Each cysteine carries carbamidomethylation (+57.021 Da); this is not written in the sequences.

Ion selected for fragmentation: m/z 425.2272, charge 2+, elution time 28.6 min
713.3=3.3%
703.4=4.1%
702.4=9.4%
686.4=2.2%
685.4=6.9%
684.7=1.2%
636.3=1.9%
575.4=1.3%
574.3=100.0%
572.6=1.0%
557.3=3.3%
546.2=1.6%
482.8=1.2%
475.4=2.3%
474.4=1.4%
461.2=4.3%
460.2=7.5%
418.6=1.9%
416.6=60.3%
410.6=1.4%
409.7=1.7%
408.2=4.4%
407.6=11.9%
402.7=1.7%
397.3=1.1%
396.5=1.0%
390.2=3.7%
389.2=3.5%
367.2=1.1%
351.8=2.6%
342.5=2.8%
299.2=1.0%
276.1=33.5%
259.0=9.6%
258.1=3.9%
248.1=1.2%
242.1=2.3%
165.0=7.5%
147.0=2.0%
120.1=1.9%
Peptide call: FQNAIEK (prob. 99%)
Modified residues: none
Monoisotopic mass: 848.4392 Da
Error: +0.7 ppm
From protein: 6-phosphogluconate dehydrogenase, decarboxylating (NWMN_2201, A0A0H3KID5)
Taxon: Staphylococcus aureus
Order taken from the database: I5-E6
Peaks accounted for: y3 at 389.2 | y4 at 460.2 | y5 at 574.3 | y6 at 702.4 | y6^2+ at 351.8 | b3 at 390.2 | b4 at 461.2 | b6 at 703.4 | b2-17 or y2-17 at 259.0 | b2 or y2 at 276.1 | prec-18^2+ at 416.6 | y5 iso1 at 575.4

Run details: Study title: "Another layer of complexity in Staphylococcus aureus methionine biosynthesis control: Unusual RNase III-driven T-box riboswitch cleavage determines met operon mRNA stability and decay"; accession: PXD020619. The sample originates from Staphylococcus aureus subsp. aureus str. Newman. Enzyme: trypsin. Fragmented using CID. Low-resolution MS/MS; allow 0.5 m/z on fragment masses.